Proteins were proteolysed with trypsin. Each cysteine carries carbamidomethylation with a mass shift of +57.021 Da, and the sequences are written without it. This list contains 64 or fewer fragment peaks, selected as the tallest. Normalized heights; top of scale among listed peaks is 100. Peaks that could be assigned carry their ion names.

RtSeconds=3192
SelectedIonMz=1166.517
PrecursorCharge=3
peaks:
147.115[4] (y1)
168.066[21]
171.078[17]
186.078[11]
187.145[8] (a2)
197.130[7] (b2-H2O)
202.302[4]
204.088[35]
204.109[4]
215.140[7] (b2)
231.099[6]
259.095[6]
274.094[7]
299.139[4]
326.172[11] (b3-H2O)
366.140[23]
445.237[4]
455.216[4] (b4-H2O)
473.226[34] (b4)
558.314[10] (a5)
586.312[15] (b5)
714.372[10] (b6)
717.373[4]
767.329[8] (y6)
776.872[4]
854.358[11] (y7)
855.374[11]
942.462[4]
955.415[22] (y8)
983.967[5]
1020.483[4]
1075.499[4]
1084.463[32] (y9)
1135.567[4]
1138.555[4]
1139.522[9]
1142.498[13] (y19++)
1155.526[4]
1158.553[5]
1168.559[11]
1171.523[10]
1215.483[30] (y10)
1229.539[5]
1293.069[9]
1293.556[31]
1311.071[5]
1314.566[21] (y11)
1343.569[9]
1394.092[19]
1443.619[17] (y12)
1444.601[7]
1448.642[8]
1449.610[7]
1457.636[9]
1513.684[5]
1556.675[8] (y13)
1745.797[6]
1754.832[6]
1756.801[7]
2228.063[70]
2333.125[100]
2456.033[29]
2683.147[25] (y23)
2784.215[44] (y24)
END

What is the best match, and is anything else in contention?
1) LTEELQTVENGYHDNPTLEVMETSSEM(ox)QEK - 90%

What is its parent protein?
Podocalyxin (PODXL, O00592), residues 496 to 525.

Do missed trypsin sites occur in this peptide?
The peptide contains none.

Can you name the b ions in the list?
b2, b4, b5 and b6.